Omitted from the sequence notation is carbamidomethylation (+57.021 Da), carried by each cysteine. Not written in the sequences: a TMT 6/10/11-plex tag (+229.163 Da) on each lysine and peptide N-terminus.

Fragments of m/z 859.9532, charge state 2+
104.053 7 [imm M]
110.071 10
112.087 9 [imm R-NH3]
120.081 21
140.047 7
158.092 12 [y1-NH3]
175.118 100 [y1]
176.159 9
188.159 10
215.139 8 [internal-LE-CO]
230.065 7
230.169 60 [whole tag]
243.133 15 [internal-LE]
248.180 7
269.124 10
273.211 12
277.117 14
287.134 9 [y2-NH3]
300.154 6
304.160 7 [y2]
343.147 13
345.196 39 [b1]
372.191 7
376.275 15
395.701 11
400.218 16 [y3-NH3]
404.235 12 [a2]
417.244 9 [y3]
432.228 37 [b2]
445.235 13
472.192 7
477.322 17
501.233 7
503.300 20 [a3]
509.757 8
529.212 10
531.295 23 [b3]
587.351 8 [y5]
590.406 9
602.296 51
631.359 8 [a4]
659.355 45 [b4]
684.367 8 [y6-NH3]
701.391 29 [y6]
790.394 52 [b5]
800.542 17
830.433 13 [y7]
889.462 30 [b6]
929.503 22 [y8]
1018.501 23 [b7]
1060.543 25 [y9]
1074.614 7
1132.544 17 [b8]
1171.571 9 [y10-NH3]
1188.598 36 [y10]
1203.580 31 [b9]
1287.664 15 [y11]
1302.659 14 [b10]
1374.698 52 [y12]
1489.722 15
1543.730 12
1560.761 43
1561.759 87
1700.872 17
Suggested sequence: DSVQMVENAVLER
Probability correct: 99%
Chemical formula: C69[13C]4H124N19[15N]O25S
Theoretical neutral mass: 1717.8872 Da
Mass error: +2.7 ppm
Protein's organism: Nematostella vectensis
Observed mass: 1717.892 Da

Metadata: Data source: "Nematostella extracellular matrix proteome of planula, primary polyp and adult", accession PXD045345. The sample originates from Nematostella vectensis. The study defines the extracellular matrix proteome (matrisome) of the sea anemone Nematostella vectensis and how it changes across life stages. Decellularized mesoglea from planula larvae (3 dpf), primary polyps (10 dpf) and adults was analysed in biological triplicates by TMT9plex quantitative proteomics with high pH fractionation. Experimental condition: material: decellularized mesoglea (extracellular matrix). Enzyme: trypsin. The mass spectrometer used for acquisition was Q Exactive.